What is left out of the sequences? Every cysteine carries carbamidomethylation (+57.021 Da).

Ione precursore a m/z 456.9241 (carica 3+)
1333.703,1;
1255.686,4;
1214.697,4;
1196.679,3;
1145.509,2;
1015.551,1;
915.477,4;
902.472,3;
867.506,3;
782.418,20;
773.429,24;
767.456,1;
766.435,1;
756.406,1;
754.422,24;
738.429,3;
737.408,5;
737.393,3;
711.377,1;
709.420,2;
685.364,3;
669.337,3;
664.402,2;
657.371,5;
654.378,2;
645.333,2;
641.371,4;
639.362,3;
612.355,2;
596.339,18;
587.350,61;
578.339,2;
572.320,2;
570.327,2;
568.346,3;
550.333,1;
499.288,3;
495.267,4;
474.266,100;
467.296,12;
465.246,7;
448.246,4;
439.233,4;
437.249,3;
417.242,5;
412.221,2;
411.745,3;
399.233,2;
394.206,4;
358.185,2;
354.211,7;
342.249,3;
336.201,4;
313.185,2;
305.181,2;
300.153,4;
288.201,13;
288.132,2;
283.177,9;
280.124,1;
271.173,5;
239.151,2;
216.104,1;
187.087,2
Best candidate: no reliable match
Measured neutral mass: 1367.750 Da

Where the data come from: Source species: Mus musculus. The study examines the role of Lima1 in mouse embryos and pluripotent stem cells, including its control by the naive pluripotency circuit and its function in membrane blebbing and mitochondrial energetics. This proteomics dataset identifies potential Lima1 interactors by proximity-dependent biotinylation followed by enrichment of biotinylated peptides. Sample conditions: treatment: proximity-dependent biotinylation of Lima1 interactors; extract: anti-biotin antibody enrichment of biotinylated peptides. The protein sample was treated with trypsin for digestion. These spectra were measured on timsTOF Pro. Note that fragments of known charge are reported as if singly charged.